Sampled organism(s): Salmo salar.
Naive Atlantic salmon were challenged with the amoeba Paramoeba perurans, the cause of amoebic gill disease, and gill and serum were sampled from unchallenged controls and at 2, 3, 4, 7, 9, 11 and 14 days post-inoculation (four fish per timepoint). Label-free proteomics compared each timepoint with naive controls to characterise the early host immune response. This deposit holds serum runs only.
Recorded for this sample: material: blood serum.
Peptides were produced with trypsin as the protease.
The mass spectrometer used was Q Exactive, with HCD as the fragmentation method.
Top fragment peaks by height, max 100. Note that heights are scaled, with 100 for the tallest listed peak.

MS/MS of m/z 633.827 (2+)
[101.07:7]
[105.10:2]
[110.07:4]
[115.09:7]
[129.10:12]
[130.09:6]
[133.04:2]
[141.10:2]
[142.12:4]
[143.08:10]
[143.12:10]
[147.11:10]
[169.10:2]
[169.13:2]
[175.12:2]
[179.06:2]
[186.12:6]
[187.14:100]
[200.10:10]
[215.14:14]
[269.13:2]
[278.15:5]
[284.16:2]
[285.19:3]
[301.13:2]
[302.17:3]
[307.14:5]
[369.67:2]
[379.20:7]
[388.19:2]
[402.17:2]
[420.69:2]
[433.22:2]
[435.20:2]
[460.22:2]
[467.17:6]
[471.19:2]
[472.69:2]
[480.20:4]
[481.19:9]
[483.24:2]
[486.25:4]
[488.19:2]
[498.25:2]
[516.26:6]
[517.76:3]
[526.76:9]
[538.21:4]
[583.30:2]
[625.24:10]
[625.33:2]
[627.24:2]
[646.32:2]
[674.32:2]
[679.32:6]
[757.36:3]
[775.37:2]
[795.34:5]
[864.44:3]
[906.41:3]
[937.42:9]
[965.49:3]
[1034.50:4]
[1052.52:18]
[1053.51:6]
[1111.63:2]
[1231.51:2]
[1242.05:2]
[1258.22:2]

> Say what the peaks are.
{"immonium H": 110.07, "y1-H2O": 129.10, "y1-NH3": 130.09, "y1": 147.11, "a2": 187.14, "b2": 215.14, "y2": 278.15, "b3-H2O": 284.16, "internal YH": 301.13, "b3": 302.17, "y3": 379.20, "y7++": 483.24, "b8-H2O++": 486.25, "y4-H2O": 498.25, "y4": 516.26, "y8-H2O++": 517.76, "y8++": 526.76, "y9++": 583.30, "p-NH3++": 625.33, "y5": 679.32, "y6": 864.44, "y7": 965.49, "y8-H2O": 1034.50, "y8": 1052.52}

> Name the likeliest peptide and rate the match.
TISTK[+57.0215]YHTMK
Match probability: 90%
Lower-ranked matches: nothing close

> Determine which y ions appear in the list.
y1, y2, y3, y4, y5, y6, y7, y8 and y9.

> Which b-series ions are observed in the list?
b2 and b3.

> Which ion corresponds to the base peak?
m/z 187.14: a2, the first 2 residues (TI), charge 1+, minus CO.